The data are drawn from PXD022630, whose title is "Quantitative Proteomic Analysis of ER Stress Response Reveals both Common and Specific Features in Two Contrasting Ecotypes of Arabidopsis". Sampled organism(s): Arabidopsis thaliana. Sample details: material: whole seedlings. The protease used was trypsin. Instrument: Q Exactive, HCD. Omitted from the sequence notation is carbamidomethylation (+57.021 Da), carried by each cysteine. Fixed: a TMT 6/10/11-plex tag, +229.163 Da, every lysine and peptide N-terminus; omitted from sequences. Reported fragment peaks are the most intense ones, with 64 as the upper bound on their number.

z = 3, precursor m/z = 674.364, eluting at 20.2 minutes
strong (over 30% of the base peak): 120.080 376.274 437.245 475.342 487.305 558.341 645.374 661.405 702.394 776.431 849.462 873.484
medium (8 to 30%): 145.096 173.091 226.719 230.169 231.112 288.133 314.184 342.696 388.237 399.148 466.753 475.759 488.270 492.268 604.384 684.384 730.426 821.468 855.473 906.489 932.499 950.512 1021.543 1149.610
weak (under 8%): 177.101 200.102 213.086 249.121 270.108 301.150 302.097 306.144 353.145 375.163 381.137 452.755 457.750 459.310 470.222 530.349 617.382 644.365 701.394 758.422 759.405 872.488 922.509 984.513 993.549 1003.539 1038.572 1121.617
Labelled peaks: [(376.274, "y(1)"), (475.342, "y(2)"), (604.384, "y(3)"), (661.405, "y(4)"), (388.237, "b(2)"), (487.305, "b(3)"), (558.341, "b(4)"), (645.374, "b(5)"), (702.394, "b(6)"), (849.462, "b(7)"), (950.512, "b(8)"), (1021.543, "b(9)"), (1149.610, "b(10)"), (758.422, "y(5)-NH3"), (855.473, "y(6)-NH3"), (492.268, "y(7)-NH3^2"), (684.384, "b(6)-H2O"), (932.499, "b(8)-H2O"), (1003.539, "b(9)-H2O"), (459.310, "a(3)"), (530.349, "a(4)"), (617.382, "a(5)"), (821.468, "a(7)"), (922.509, "a(8)"), (993.549, "a(9)"), (1121.617, "a(10)"), (145.096, "int TA-CO"), (173.091, "int TA"), (200.102, "int AQ"), (231.112, "int FT-H2O"), (249.121, "int FT"), (288.133, "int GFT-H2O"), (301.150, "int TAQ"), (306.144, "int GFT"), (120.080, "imm(F)"), (230.169, "cleaved tag")]
Leading candidate: GTVASGFTAQPNGEVK
Confidence: probable
Next best: none found
Calculated monoisotopic mass: 2020.0995 Da; Explained intensity: 65%; Backbone bonds with an ion: 13 of 15; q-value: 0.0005; Measured neutral mass: 2020.070 Da; Residues whose order the peaks leave open: G1-T2, P11-N12